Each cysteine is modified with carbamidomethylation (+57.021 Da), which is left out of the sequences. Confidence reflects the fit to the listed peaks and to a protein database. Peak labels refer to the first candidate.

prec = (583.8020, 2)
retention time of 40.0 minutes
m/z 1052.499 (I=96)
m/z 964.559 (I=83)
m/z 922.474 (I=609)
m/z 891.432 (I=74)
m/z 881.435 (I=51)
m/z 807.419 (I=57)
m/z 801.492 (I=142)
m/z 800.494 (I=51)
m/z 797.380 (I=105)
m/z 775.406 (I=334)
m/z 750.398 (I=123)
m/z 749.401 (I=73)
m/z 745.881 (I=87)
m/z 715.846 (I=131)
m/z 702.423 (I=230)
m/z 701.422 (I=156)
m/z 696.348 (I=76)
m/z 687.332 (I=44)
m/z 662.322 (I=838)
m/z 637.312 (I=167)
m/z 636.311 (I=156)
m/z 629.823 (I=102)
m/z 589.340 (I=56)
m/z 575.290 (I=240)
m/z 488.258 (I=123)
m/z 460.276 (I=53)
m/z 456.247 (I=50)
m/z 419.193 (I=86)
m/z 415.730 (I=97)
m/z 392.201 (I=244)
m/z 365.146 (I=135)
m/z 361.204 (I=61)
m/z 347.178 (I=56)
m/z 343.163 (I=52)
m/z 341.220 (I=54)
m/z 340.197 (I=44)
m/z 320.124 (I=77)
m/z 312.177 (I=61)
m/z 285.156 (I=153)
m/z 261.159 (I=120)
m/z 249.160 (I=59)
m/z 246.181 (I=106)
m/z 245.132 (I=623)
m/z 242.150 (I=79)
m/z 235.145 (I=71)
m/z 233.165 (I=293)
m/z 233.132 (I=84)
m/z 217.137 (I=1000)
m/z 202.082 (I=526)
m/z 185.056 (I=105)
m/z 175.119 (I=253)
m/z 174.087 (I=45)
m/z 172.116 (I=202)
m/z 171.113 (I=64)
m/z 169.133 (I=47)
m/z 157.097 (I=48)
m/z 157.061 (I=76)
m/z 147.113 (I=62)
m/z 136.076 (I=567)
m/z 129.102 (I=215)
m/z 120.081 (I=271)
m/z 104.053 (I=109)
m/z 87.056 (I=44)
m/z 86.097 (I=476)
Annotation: y1+ 175.12 | y5+ 488.26 | y6+ 575.29 | y7+ 662.32 | y8+ 775.41 | y9+ 922.47 | b2+ 245.13 | b3+ 392.20 | a2+ 217.14 | internal IF-CO 233.17 | internal IF 261.16 | L/I immonium 86.10 | N immonium 87.06 | M immonium 104.05 | F immonium 120.08
First choice: MIFISSGAANR
Posterior probability: 99%
Calculated monoisotopic mass: 1165.5914 Da
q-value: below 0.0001
Source protein: Oxidoreductase short-chain dehydrogenase/reductase (FRAAL5293, Q0RF25)
Precursor neutral mass: 1165.589 Da
Order not fixed by the main ion series: M1-I2, G7-N10

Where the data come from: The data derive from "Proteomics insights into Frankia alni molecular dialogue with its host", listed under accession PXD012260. The analysed material came from Frankia alni ACN14a. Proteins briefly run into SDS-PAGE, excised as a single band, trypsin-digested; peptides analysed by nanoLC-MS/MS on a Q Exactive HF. Sample details: strain: ACN14a. The proteins were cleaved with trypsin.